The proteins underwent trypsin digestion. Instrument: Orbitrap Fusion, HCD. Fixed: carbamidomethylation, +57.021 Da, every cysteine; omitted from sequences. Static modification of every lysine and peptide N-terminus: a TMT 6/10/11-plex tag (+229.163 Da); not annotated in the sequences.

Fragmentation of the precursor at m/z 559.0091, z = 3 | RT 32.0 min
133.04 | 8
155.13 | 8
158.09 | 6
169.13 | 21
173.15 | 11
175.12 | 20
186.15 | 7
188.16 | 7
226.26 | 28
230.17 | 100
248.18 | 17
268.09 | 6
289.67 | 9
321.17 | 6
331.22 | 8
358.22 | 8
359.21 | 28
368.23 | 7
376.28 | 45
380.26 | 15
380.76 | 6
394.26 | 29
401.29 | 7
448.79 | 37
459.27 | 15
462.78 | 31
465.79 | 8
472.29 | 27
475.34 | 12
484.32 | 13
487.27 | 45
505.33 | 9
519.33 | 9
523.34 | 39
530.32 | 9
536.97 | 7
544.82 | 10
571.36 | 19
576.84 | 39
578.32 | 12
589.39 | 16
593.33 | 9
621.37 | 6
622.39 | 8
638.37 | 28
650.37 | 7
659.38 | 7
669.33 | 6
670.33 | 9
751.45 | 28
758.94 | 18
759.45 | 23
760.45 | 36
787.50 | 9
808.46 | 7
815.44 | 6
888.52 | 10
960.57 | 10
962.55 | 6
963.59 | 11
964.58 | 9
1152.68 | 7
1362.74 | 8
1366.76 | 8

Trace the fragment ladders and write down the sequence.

Charge 3+ and m/z 559.0091 put the neutral mass of the precursor at 1674.005 Da.

Beginning at water plus a proton (19.018), read the y ions from the C-terminus:
y1 376.28: +357.26 = K(+229.16)
y2 523.34: +147.06 = F
y3 638.37: +115.03 = D
y4 751.45: +113.08 = L/I
y5 888.52: +137.07 = H
Subtract the last y ion from the whole peptide (MH+): 786.49 = a gap, left open

Take a proton (1.007) as the start and read the b series from the N-terminus:
b 787.50: +786.49 = a gap, left open
b 1152.68: +365.18 = a gap, left open
Mass difference, last b ion to MH+ minus H2O: 504.32 = a mass that would fit F + K(+229.16)

That gives {786.49}HLDFK; these steps do not settle the rest. Each L may be isoleucine.

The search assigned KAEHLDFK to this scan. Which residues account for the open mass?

786.49: [+229.1629]-K[+229.1629]AE, 786.501 by calculation
Calculated mass 1674.007 Da; observed 1674.005 Da.

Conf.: near certain
Identified fragments: intact tag 230.17 | y1 376.28 | b6++ 576.84 | y2 523.34 | b4++ 462.78 | b3++ 394.26 | y3 638.37 | y4 751.45 | y5 888.52 | b3 787.50 | b5++ 519.33 | y2-H2O 505.33 | b7++ 650.37 | b6 1152.68